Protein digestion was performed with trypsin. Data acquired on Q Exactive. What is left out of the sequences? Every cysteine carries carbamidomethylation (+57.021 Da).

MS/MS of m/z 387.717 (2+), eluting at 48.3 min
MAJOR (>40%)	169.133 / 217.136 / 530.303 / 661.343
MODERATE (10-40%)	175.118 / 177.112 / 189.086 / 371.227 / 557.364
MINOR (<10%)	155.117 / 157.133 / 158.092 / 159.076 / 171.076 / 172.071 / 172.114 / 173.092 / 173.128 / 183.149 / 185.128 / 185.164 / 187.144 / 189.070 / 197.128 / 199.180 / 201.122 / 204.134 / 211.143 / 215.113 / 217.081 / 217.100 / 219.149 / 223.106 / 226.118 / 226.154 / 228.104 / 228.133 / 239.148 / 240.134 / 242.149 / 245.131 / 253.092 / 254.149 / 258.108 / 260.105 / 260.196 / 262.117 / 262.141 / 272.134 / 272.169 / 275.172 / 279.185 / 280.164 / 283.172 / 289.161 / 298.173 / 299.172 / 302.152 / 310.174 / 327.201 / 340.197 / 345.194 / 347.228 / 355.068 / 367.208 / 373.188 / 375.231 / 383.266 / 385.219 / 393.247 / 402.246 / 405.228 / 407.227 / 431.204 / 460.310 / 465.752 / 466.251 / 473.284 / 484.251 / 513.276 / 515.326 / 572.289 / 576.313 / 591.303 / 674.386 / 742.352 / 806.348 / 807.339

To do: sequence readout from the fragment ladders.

A neutral mass of 773.419 Da follows from the precursor at m/z 387.717 with charge 2+.

y-ion ladder, read starting at the C-terminus, from H2O plus a proton (19.018):
y1 175.118: +156.100 = R
y? 289.161: +114.043 = maybe N, or G + G
y? 402.246: +113.085 = L/I
y? 473.284: +71.038 = A
y? 530.303: +57.019 = G
y? 661.343: +131.040 = M
From the final y ion to the full peptide (MH+): 113.08 = L/I

The b ions, taken from the N-terminus, build up from a proton (1.007):
b2 245.131: +244.124 = a gap, perhaps F + P, or L/I + M
b3 302.152: +57.021 = G
b4 373.188: +71.036 = A

Together the steps give LMGAL<114.043>R, with each open stretch written as its mass. Leu and Ile weigh the same, so both are written L.

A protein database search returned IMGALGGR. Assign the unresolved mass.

114.043 Da is GG, whose residues add up to 114.043.
Calculated mass 773.422 Da; observed 773.419 Da.

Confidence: 99%
Annotation: 175.118 is y1, 289.161 is y3, 402.246 is y4, 473.284 is y5, 530.303 is y6, 661.343 is y7, 245.131 is b2, 302.152 is b3, 373.188 is b4, 158.092 is y1-NH3, 215.113 is y2-NH3, 272.134 is y3-NH3, 385.219 is y4-NH3, 513.276 is y6-NH3, 217.136 is a2, 345.194 is a4, 157.133 is internal-AL-CO, 185.128 is internal-AL, 189.070 is internal-MG, 228.133 is internal-LGG, 242.149 is internal-GAL, 260.105 is internal-MGA, 299.172 is internal-GALG